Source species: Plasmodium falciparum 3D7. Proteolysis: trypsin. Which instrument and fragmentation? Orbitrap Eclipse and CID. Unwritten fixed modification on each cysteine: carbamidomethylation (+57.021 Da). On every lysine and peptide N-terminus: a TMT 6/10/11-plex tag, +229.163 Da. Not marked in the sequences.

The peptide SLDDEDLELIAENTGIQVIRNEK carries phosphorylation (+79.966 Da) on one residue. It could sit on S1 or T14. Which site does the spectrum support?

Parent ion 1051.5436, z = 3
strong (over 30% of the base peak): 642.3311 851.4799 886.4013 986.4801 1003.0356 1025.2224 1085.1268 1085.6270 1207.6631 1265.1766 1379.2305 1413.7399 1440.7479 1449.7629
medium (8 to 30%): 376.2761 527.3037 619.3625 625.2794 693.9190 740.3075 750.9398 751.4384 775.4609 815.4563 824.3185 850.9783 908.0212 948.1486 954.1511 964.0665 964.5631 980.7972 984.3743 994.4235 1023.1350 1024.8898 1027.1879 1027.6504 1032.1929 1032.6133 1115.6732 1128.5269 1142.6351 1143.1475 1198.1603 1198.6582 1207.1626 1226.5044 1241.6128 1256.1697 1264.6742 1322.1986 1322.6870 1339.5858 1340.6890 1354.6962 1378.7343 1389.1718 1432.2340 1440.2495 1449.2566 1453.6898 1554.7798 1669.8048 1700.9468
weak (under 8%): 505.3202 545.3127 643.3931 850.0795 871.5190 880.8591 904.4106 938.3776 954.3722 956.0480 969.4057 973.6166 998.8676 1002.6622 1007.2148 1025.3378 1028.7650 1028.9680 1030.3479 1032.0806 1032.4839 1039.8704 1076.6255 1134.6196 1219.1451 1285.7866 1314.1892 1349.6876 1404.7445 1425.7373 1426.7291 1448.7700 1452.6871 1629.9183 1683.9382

So it is S1: S[+79.9663]LDDEDLELIAENTGIQVIRNEK. Take y10(2+) at 693.9190, y17(2+) at 1085.1268 and y20(2+) at 1264.6742: this evidence fits S1 and not T14.

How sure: 0.99
Interpreted peaks:
376.2761 y1
505.3202 y2
527.3037 b3-98
619.3625 y3
625.2794 b3
642.3311 b4-98
643.3931 y9(2+)
693.9190 y10(2+)
740.3075 b4
750.9398 y11(2+)
751.4384 y11(2+) isotope
775.4609 y4
815.4563 y12(2+)
850.9783 y13(2+)
851.4799 y13(2+) isotope
871.5190 y5-17
886.4013 b6-98
964.0665 y15(2+)
964.5631 y15(2+) isotope
984.3743 b6
1076.6255 y17-17(2+)
1085.1268 y17(2+)
1085.6270 y17(2+) isotope
1115.6732 y7
1128.5269 b8-98
1142.6351 y18(2+)
1198.1603 y19-18(2+)
1198.6582 y19-17(2+)
1207.1626 y19(2+)
1226.5044 b8
1241.6128 b9-98
1256.1697 y20-17(2+)
1264.6742 y20(2+)
1285.7866 y9
1322.1986 y21(2+)
1339.5858 b9
1354.6962 b10-98
1378.7343 y22(2+)
1389.1718 b22(2+)
1425.7373 b11-98
1426.7291 b11-98 isotope
1452.6871 b10
1453.6898 b10 isotope
1554.7798 b12-98
1629.9183 y12
1683.9382 y13-17
1700.9468 y13